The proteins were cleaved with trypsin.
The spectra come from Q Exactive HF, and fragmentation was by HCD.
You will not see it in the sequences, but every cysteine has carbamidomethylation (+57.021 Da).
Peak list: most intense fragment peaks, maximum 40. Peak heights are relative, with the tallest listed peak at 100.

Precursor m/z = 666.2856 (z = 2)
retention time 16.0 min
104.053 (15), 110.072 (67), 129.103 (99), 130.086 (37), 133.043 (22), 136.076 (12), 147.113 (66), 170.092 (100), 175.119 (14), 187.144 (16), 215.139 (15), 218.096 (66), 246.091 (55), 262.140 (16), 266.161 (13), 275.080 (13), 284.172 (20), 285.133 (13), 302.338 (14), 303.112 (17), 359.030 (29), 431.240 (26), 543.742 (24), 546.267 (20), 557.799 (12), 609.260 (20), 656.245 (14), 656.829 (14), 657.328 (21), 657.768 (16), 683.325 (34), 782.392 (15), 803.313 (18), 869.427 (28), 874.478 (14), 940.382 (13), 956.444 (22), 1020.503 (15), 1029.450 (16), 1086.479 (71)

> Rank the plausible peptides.
NMGCSVHDFHK [0.99]

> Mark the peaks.
129.103 -> y1-H2O, 1086.479 -> y9, 110.072 -> imm(H), 147.113 -> y1, 218.096 -> a2, 246.091 -> b2, 130.086 -> y1-NH3, 683.325 -> y5, 869.427 -> y7, 431.240 -> y3, 543.742 -> y9++, 133.043 -> imm(C(cam)), 284.172 -> y2, 546.267 -> y4, 609.260 -> y10++, 303.112 -> b3, 1029.450 -> y8, 657.768 -> precursor-NH3++, 104.053 -> imm(M), 782.392 -> y6, 285.133 -> internal-FH, 266.161 -> y2-H2O

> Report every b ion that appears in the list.
b2 and b3.

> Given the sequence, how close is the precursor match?
The error is +1.5 ppm relative to the theoretical m/z of 666.2846.

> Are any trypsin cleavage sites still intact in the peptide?
Zero missed sites.

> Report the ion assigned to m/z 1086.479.
The peak at m/z 1086.479 belongs to y9, i.e. the last 9 residues (GCSVHDFHK), charge 1+.